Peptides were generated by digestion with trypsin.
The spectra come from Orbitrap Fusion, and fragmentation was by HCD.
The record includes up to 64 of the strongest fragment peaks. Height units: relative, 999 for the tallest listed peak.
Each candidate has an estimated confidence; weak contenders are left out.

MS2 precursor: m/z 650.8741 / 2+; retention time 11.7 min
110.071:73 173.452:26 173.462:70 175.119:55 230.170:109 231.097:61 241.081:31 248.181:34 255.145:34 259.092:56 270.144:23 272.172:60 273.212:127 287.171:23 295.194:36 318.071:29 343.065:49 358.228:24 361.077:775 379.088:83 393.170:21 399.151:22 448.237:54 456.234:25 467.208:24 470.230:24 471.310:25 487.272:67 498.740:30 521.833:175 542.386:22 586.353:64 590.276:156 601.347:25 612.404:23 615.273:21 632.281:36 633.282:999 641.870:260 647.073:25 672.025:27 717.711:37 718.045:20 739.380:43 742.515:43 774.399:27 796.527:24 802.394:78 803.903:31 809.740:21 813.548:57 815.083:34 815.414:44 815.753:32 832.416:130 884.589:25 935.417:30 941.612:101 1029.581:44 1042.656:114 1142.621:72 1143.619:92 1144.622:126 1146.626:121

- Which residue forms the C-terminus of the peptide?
  It is arginine (R).

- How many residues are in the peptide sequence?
  10 residues in total.

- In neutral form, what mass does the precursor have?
  M = (m/z − 1.00728) × 2 = 1299.734 Da.

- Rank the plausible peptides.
  EETGAALK(+229.16)PR (high)

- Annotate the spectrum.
  175.12 [y1+], 230.17 [tag ion], 231.10 [a2+], 241.08 [b2-H2O+], 255.15 [y2-NH3+], 259.09 [b2+], 272.17 [y2+], 399.15 [b4-H2O+], 471.31 [y7++], 521.83 [y8++], 542.39 [internal-ALK(+229.16)], 586.35 [y9++], 612.40 [y3-NH3+], 641.87 [prec-H2O++], 742.52 [y4+], 796.53 [y5-NH3+], 813.55 [y5+], 884.59 [y6+], 941.61 [y7+], 1029.58 [b8+], 1042.66 [y8+]

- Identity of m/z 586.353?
  m/z 586.353 = y9++; the last 9 residues (ETGAALKPR), charge 2+.

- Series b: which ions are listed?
  b2 and b8.